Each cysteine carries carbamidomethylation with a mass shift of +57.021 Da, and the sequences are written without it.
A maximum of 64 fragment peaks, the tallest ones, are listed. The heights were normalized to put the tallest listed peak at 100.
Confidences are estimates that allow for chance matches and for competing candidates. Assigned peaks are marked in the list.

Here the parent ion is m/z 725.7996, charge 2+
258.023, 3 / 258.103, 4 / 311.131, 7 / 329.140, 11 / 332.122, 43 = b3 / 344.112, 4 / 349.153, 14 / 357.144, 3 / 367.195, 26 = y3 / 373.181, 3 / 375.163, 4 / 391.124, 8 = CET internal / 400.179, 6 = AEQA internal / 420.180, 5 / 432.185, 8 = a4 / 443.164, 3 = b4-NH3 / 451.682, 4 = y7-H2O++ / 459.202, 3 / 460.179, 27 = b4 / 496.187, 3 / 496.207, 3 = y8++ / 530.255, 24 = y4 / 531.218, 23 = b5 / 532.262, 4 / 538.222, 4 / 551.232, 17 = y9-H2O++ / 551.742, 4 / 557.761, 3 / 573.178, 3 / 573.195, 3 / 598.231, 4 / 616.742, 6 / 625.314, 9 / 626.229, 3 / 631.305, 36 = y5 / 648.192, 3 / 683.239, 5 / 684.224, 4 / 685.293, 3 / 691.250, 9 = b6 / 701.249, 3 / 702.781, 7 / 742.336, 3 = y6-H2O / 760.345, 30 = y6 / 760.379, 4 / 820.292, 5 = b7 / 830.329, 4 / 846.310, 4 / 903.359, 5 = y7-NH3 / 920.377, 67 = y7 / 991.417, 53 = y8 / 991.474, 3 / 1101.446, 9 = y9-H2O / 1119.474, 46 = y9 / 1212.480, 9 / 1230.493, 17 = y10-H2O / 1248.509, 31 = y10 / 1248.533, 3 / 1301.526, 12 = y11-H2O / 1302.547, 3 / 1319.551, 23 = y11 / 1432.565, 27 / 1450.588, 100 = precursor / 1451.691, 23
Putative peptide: MAEQACETYGYK (confidence 99%)
PTMs: only the fixed ones
Elemental formula: C61H91N15O22S2
Theoretical neutral mass: 1449.5905 Da
Precursor error: -4.0 ppm
Order taken from the database: G10-K12

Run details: The proteins were cleaved with trypsin.